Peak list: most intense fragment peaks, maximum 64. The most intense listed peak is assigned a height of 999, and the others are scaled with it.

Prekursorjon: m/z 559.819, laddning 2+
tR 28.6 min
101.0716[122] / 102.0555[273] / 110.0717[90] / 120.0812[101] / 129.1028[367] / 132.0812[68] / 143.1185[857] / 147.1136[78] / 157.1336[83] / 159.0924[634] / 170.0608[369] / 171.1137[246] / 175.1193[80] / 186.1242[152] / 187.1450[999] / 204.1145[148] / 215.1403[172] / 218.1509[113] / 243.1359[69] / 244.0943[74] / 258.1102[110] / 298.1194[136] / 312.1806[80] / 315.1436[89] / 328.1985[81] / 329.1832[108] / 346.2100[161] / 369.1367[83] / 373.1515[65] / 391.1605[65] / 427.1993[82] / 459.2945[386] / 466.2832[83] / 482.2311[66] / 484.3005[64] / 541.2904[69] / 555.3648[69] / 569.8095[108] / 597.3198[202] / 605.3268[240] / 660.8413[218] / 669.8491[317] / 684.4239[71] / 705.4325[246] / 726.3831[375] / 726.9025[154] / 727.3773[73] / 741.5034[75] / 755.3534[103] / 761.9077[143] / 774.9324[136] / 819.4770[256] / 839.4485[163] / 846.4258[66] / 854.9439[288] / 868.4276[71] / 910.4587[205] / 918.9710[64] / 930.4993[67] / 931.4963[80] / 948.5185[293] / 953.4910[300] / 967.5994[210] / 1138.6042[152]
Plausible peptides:
1) GIENFVIQAK	0.99
Modified residues: none
Elemental formula: C51H83N13O15
Calculated monoisotopic mass: 1117.6132 Da
Source protein: Tryptophan synthase alpha chain (trpA, Q6LYI9)
Position in protein: 95-104
Species: Methanococcus maripaludis
Precursor neutral mass: 1117.623 Da
Residues whose order the peaks leave open: G1-I2, F5-V6
Explained peaks: 147.1136 y1 +K, 218.1509 y2 +A, 346.2100 y3 +Q, 459.2945 y4 +I, 705.4325 y6 +FV, 819.4770 y7 +N, 948.5185 y8 +E, 171.1137 b2 +GI, 129.1028 y1-H2O, 328.1985 y3-H2O, 329.1832 y3-NH3, 931.4963 y8-NH3, 143.1185 a2, 373.1515 internal ENF-H2O, 391.1605 internal ENF, 101.0716 immonium Q, 102.0555 immonium E, 120.0812 immonium F
Likely also present: TIWQGEAIEAGKNLEMYRK (4+), giving 215.1403 b2, 597.3198 y4, 839.4485 y6, 953.4910 y7, 1138.6042 y9

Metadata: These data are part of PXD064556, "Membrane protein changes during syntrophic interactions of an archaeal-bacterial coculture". Species in the dataset: Nitratidesulfovibrio vulgaris str. Hildenborough and Methanococcus maripaludis S2. Recorded for this sample: material: whole cells; medium: CCMA medium, anaerobic, 37 °C; time: stationary phase. The peptides result from digestion with trypsin. The mass spectrometer used was Orbitrap Exploris 480, with HCD as the fragmentation method.